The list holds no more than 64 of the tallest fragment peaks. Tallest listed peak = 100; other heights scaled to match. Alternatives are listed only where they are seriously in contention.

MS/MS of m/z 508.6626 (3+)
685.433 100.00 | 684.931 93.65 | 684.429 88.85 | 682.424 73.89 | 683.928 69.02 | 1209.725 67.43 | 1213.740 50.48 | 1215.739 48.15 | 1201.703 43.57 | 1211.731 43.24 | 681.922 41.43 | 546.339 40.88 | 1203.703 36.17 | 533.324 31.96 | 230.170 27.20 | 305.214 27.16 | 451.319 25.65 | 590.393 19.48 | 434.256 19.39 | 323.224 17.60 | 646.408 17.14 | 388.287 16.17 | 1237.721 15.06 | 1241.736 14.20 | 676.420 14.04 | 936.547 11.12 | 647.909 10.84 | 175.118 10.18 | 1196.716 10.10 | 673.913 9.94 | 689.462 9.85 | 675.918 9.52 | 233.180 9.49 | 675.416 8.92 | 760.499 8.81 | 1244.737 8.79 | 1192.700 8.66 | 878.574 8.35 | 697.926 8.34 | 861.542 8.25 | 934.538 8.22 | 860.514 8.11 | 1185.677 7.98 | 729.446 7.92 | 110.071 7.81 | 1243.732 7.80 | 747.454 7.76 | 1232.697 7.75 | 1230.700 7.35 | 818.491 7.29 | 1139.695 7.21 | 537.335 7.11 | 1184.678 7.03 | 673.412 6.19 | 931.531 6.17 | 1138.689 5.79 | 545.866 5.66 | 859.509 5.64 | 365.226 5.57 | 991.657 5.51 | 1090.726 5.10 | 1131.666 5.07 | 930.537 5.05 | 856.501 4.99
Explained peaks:
451.319 y1 +K[+304.2071]
878.574 y5
991.657 y6 +I
1090.726 y7 +V
545.866 y7++
434.256 b1 +[+304.2071]-E
533.324 b2 +V
646.408 b3 +I
747.454 b4 +T
818.491 b5 +A
537.335 b7++ +VR
590.393 y2-NH3
689.462 y3-NH3
760.499 y4-NH3
861.542 y5-NH3
729.446 b4-H2O
305.214 whole tag
ID: [+304.2071]-EVITAVRK[+304.2071]
Reliability: strong, 90%
PTMs: a TMTpro tag on the N-terminus and a TMTpro tag on K8
Calculated mass: 1522.9692 Da
Error: -2.1 ppm
Explained intensity: 17%
Bond coverage: 6 of 7
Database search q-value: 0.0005
Species: Homo sapiens
Neutral mass: 1522.966 Da
Residues the ladder does not order: V6-R7

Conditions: This sample is of Homo sapiens origin. Digestion enzyme: trypsin. Instrument: Orbitrap Exploris 480 (fragmentation by HCD).